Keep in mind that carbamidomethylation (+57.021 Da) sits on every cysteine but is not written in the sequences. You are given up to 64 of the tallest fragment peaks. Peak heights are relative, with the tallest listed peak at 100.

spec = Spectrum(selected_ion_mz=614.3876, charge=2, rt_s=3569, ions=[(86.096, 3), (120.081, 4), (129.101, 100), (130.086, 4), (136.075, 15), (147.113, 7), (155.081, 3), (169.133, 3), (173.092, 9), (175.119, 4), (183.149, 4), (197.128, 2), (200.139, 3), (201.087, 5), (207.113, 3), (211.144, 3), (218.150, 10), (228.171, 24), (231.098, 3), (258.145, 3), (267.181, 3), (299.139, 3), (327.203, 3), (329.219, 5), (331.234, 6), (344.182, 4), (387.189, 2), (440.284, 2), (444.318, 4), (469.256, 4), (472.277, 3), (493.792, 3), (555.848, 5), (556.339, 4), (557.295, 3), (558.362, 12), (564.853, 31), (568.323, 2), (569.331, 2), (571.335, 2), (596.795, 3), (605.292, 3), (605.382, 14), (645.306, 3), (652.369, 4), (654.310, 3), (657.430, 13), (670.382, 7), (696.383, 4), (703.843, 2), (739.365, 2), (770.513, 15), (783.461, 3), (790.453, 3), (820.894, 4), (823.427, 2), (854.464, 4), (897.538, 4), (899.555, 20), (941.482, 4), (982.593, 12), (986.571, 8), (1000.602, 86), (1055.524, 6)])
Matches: {"VKTELVNLLAK": 0.99}
Calculated mass: 1226.7598 Da | Cleavages seen: 10 of 10 | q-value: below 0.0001 | From protein: ATP-dependent Clp protease proteolytic subunit (KIW84_042322, A0A9D4XE19) | Protein positions: 238-248 | Precursor neutral mass: 1226.761 Da
Fragment ions: 147.113 [y1]; 218.150 [y2]; 331.234 [y3]; 444.318 [y4]; 558.362 [y5]; 657.430 [y6]; 770.513 [y7]; 899.555 [y8]; 1000.602 [y9]; 564.853 [y10^2]; 228.171 [b2]; 329.219 [b3]; 897.538 [b8]; 129.101 [y1-H2O]; 130.086 [y1-NH3]; 200.139 [y2-H2O]; 982.593 [y9-H2O]; 555.848 [y10-H2O^2]; 556.339 [y10-NH3^2]; 211.144 [b2-NH3]; 605.382 [p-H2O^2]; 231.098 [int. TE]; 327.203 [int. LVN]; 344.182 [int. TEL]; 440.284 [int. LVNL]; 472.277 [int. KTEL]; 86.096 [immonium L/I]

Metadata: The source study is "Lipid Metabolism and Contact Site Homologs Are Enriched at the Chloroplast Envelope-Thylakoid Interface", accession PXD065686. Species sampled: Lathyrus oleraceus. Recorded for this sample: material: chloroplast membrane fraction; extract: sucrose gradient membrane fraction, in-gel tryptic digest. Protein digestion was performed with trypsin. The instrument was Orbitrap Eclipse.